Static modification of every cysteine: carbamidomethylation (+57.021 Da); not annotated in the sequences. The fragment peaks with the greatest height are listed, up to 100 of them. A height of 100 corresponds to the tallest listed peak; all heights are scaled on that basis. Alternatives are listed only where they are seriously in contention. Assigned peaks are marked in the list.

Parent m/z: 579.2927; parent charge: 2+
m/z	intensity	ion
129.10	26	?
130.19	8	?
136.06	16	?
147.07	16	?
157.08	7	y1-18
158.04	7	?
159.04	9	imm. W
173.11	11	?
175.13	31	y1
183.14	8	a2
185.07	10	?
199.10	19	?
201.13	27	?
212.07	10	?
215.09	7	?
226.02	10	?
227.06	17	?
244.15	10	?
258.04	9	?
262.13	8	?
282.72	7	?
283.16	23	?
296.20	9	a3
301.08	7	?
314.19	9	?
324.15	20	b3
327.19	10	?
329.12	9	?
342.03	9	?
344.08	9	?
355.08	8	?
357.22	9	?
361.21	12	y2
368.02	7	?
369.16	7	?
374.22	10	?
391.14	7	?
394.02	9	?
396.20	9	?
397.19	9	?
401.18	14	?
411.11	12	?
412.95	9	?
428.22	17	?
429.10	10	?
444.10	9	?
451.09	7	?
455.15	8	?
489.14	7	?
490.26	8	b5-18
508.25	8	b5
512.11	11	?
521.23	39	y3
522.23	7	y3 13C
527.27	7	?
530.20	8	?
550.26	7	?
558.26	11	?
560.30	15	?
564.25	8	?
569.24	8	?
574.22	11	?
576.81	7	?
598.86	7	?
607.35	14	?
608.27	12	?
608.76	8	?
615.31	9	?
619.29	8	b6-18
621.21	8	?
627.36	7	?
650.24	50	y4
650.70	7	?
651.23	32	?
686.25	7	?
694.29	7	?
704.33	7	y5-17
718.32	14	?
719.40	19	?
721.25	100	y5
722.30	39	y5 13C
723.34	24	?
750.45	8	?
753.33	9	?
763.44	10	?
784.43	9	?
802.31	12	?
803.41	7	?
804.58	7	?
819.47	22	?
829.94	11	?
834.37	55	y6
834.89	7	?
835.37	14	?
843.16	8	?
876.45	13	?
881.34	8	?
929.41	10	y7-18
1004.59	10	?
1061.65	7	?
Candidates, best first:
#1 [-17.0265]-QVILAECWR	0.99
Molecular formula: C52H80N14O14S
Theoretical neutral mass: 1156.5699 Da
Mass error: +0.8 ppm
Matched intensity: 33%
Bonds covered: 6 of 8
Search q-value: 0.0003
Species: Trichodesmium erythraeum
Residues the ladder does not order: Q1-I3

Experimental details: Material from Trichodesmium erythraeum IMS101 was analysed. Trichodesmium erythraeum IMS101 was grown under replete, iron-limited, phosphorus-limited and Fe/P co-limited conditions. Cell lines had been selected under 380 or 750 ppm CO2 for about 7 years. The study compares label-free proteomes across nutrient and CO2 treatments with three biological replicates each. Recorded for this sample: strain: IMS101. The digestion used trypsin. Acquired on Orbitrap Fusion. Fragments were measured at unit resolution, so match them within 0.5 m/z.